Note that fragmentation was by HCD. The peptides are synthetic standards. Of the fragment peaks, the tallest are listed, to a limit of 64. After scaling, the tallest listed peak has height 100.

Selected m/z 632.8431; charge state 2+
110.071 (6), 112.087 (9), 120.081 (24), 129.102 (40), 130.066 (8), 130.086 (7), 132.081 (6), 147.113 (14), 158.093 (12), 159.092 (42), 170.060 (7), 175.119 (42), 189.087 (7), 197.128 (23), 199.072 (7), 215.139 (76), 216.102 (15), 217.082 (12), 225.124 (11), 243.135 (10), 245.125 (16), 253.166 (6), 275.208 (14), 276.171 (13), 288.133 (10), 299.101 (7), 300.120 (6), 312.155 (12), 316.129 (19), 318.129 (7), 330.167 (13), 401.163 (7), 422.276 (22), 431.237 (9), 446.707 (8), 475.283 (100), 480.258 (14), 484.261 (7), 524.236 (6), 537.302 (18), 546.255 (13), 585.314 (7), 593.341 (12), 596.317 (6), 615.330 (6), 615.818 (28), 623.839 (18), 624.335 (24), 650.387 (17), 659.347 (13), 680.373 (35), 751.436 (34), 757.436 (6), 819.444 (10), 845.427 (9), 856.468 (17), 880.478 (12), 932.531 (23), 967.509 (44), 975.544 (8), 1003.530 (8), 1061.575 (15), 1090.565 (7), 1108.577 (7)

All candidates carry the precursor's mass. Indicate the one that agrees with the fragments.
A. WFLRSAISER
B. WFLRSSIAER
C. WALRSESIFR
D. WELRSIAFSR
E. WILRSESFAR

D
Matching b and y ions: 2 for A, 2 for B, 2 for C, 10 for D and 3 for E.

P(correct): 0.99
Peak assignments: 475.283: y_8++ | 215.139: int(EL-CO) | 175.119: y_1+ | 159.092: imm. W | 680.373: y_6+ | 624.335: precursor-NH3++ | 120.081: imm. F | 932.531: y_8-NH3+ | 316.129: b_2+ | 623.839: precursor-H2O++ | 856.468: b_7+ | 245.125: y_2-NH3+ | 1061.575: y_9-NH3+ | 480.258: y_4+ | 593.341: y_5+ | 158.093: y_1-NH3+ | 225.124: int(EL-H2O) | 288.133: a_2+ | 243.135: int(EL) | 819.444: y_7-NH3+ | 112.087: imm. R-NH3 | 1003.530: b_8+ | 975.544: a_8+ | 1090.565: b_9+ | 585.314: b_4+